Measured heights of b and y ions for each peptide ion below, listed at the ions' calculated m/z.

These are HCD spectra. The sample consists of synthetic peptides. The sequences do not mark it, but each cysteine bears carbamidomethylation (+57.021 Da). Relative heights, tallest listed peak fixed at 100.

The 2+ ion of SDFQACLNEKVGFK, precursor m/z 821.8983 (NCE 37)
147.113 62 y(1)
203.066 62 b(2)
294.181 32 y(2)
350.135 63 b(3)
351.203 100 y(3)
450.271 79 y(4)
478.193 27 b(4)
547.787 8 y(9)++
549.230 33 b(5)
578.366 66 y(5)
583.305 3 y(10)++
647.335 6 y(11)++
707.409 33 y(6)
709.261 3 b(6)
720.869 3 y(12)++
821.452 98 y(7)
934.536 47 y(8)
1065.431 3 b(9)
1094.566 79 y(9)
1165.603 92 y(10)
1293.662 8 y(11)

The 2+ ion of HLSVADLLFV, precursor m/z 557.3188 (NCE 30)
118.086 10 y(1)
251.150 6 b(2)
265.155 74 y(2)
368.703 12 b(7)++
425.245 4 b(8)++
508.288 3 b(5)
623.315 36 b(6)
736.399 95 b(7)
849.483 100 b(8)
996.551 6 b(9)

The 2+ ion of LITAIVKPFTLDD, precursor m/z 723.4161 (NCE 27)
134.045 12 y(1)
227.175 100 b(2)
249.072 56 y(2)
328.223 36 b(3)
362.156 10 y(3)
399.260 46 b(4)
512.344 34 b(5)
611.413 19 b(6)
707.325 56 y(6)
835.420 57 y(7)
934.488 78 y(8)
1047.572 43 y(9)
1084.677 14 b(10)
1118.609 31 y(10)
1197.760 7 b(11)
1219.657 89 y(11)

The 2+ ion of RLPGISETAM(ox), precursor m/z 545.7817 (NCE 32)
166.053 100 y(1)
237.090 43 y(2)
270.192 21 b(2)
338.138 12 y(3)
424.267 6 b(4)
537.351 37 b(5)
624.383 14 b(6)
753.425 35 b(7)
821.371 11 y(8)
854.473 32 b(8)
925.510 51 b(9)

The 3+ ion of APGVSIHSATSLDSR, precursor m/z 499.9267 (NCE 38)
169.097 10 b(2)
175.119 11 y(1)
226.119 9 b(3)
262.151 100 y(2)
325.187 1 b(4)
375.201 2 b(8)++
377.178 6 y(3)
487.239 19 y(9)++
490.262 5 y(4)
543.781 1 y(10)++
577.294 12 y(5)
587.297 4 y(11)++
665.341 8 y(13)++
678.342 19 y(6)
749.394 19 b(8)
836.411 42 y(8)
973.470 17 y(9)
1086.554 2 y(10)
1173.586 2 y(11)

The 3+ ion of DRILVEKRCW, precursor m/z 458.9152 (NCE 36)
205.097 6 y(1)
249.655 2 b(4)++
272.135 35 b(2)
325.166 9 y(4)++
365.128 7 y(2)
385.219 62 b(3)
389.687 4 y(5)++
439.221 4 y(6)++
495.763 3 y(7)++
498.303 100 b(4)
505.809 6 b(8)++
521.229 29 y(3)
585.824 5 b(9)++
597.372 26 b(5)
649.324 44 y(4)
726.414 12 b(6)
778.366 48 y(5)
877.435 13 y(6)
990.519 2 y(7)

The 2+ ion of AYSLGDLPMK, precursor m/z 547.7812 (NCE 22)
147.113 8 y(1)
235.108 24 b(2)
322.140 16 b(3)
375.206 8 y(3)
430.731 7 y(8)++
435.224 6 b(4)
488.290 5 y(4)
512.263 11 y(9)++
603.317 5 y(5)
660.339 70 y(6)
720.356 100 b(7)
773.423 16 y(7)
860.455 58 y(8)

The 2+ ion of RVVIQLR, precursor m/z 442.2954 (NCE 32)
175.119 100 y(1)
355.245 17 b(3)
468.329 50 b(4)
529.346 17 y(4)
596.388 67 b(5)
628.414 50 y(5)
709.472 33 b(6)
727.482 67 y(6)

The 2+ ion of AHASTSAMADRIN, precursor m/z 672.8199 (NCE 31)
133.061 2 y(1)
209.103 100 b(2)
246.145 1 y(2)
280.140 42 b(3)
367.172 9 b(4)
402.246 7 y(3)
468.220 4 b(5)
517.273 3 y(4)
550.251 7 b(11)++
555.252 4 b(6)
588.310 7 y(5)
606.793 6 b(12)++
626.289 3 b(7)
637.301 28 y(12)++
719.350 9 y(6)
757.330 4 b(8)
790.388 9 y(7)
877.420 19 y(8)
943.394 1 b(10)
978.467 16 y(9)
1065.499 38 y(10)
1136.536 62 y(11)

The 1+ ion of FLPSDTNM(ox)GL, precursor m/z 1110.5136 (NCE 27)
336.159 3 y(3)
450.202 6 y(4)
551.249 4 y(5)
661.319 2 b(6)
666.276 3 y(6)
753.308 1 y(7)
775.362 3 b(7)
850.361 100 y(8)
922.398 5 b(8)
963.445 3 y(9)
979.419 3 b(9)

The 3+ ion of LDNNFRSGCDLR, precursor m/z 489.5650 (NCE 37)
175.119 18 y(1)
229.118 6 b(2)
288.203 100 y(2)
403.230 2 y(3)
432.211 2 y(7)++
505.745 5 y(8)++
562.767 4 y(9)++
563.261 3 y(4)
619.788 25 y(10)++
620.282 16 y(5)
677.302 29 y(11)++
707.314 13 y(6)
847.406 1 b(7)

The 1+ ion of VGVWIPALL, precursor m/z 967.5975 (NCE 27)
245.186 14 y(2)
256.166 9 b(3)
413.276 100 y(4)
442.245 46 b(4)
526.360 14 y(5)
555.329 45 b(5)
723.419 20 b(7)
836.503 15 b(8)